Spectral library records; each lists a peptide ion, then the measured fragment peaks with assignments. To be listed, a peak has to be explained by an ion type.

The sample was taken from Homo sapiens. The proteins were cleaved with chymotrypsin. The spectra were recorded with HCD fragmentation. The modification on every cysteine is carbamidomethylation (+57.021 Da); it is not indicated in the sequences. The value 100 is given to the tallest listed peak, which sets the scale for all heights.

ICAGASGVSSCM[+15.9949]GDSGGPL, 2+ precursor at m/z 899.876
[155.081, 8] int GP
[229.155, 100] y2
[274.122, 10] b2
[286.176, 14] y3
[289.096, 8] int CAG
[345.160, 5] b3
[360.134, 15] int CAGA
[402.182, 4] b4
[430.229, 5] y5
[473.217, 4] b5
[480.123, 6] int CM[+15.9949]GD
[542.240, 4] b6-H2O
[599.260, 4] b7-H2O
[602.278, 6] y7
[617.271, 6] b7
[685.316, 6] y8-CH4SO
[688.346, 5] a8
[698.329, 6] b8-H2O
[716.339, 10] b8
[749.314, 5] y8
[909.345, 6] y9
[996.378, 7] y10
[1083.409, 8] y11
[1351.514, 4] b14-H2O
Est. probability: 99%

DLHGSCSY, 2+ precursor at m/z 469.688
[110.071, 25] H immonium
[133.043, 7] C(cam) immonium
[136.076, 100] Y immonium
[182.081, 100] y1
[195.088, 11] int HG
[201.123, 10] a2
[251.103, 7] y2-H2O
[251.151, 5] int LH
[264.109, 4] int HGS-H2O
[269.113, 27] y2
[282.120, 9] int HGS
[348.167, 13] b3-H2O
[366.178, 48] b3
[395.204, 4] a4
[423.199, 24] b4
[442.151, 4] int HGSC
[482.236, 7] a5
[492.221, 14] b5-H2O
[510.231, 35] b5
[642.267, 13] a6
[652.251, 16] b6-H2O
[670.262, 20] b6
[729.299, 8] a7
[739.283, 15] b7-H2O
[757.293, 11] b7
Est. probability: 99%

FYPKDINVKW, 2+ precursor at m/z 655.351
[120.081, 40] F immonium
[136.076, 53] Y immonium
[159.092, 13] W immonium
[201.123, 10] int DI-CO
[205.097, 15] y1
[214.119, 5] int NV
[226.155, 15] int PK
[228.135, 5] int IN
[228.171, 4] int VK
[229.118, 4] int DI
[283.144, 100] a2
[311.139, 16] b2
[316.165, 4] y2-NH3
[333.192, 25] y2
[341.182, 11] int PKD
[442.230, 8] int DINV
[454.267, 11] int PKDI
[491.281, 5] y8-H2O^2
[500.285, 69] y8^2
[546.305, 7] y4
[568.310, 20] int PKDIN
[651.314, 6] b5
[659.387, 6] y5
[667.378, 80] int PKDINV
[764.398, 4] b6
[774.415, 16] y6
[878.442, 16] b7
[902.510, 15] y7
[977.509, 15] b8
[999.563, 70] y8
Est. probability: 99%

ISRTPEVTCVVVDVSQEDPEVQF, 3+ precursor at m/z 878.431
[166.086, 33] y1
[173.129, 13] a2
[276.134, 100] y2-H2O
[277.118, 97] y2-NH3
[294.144, 51] y2
[314.171, 20] int VVD
[326.171, 38] int PEV
[342.130, 44] int EDP
[345.141, 13] int SQE
[361.155, 14] int VTC
[373.135, 23] int QED
[441.198, 14] int DPEV
[454.230, 20] int PEVQ
[458.272, 16] b4
[460.167, 40] int SQED
[460.221, 15] int VTCV
[522.761, 25] b9^2
[572.296, 50] b10^2
[619.308, 44] y5
[621.829, 35] b11^2
[684.367, 27] b6
[728.875, 20] b13^2
[729.377, 21] b13^2 isotope
[783.436, 50] b7
[884.482, 25] b8
[1044.513, 37] b9
[1115.584, 19] a10
[1116.590, 20] a10 isotope
[1143.580, 95] b10
[1242.647, 85] b11
[1313.718, 14] a12
[1341.716, 43] b12
[1456.742, 39] b13
[1457.744, 46] b13 isotope
[1555.806, 29] b14
Est. probability: 99%